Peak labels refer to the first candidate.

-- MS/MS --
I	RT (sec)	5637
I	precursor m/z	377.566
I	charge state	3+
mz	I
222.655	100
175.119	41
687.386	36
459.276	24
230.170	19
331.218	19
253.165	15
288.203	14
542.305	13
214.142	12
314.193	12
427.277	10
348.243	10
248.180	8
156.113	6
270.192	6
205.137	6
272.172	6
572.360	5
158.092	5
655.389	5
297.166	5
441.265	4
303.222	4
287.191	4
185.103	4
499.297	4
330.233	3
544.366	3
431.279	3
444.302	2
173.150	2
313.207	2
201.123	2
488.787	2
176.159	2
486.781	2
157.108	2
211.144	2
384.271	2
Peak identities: 175.119 -> y1, 444.302 -> y3, 222.655 -> y3 2+, 331.218 -> b1, 459.276 -> b2, 572.360 -> b3, 687.386 -> b4, 157.108 -> y1-H2O, 158.092 -> y1-NH3, 313.207 -> y2-H2O, 314.193 -> y2-NH3, 427.277 -> y3-NH3, 214.142 -> y3-NH3 2+, 542.305 -> y4-NH3, 655.389 -> y5-NH3, 441.265 -> b2-H2O, 303.222 -> a1, 431.279 -> a2, 544.366 -> a3, 270.192 -> int LR, 230.170 -> tag ion
Proposed sequence: [TMT6plex]-TQLDLRR
Estimated probability: 0.85
Not ruled out: n/a
Chemical formula: C45[13C]4H88N15[15N]O14
Calculated monoisotopic mass: 1129.6770 Da
Explained intensity: 77%
Backbone bonds with an ion: 5 of 6

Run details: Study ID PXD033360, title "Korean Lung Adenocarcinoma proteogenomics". The biological source of the sample is Homo sapiens. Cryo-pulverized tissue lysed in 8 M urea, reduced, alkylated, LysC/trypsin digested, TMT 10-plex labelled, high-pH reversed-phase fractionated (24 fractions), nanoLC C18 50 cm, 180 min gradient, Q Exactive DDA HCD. Experimental condition: material: lung tissue; clinical group: never-smoker lung adenocarcinoma without EGFR or ALK alteration; extract: tryptic peptides, high-pH reversed-phase fraction, global proteome; fraction: 18. Proteins were subjected to digestion with trypsin. Measured on Q Exactive (HCD).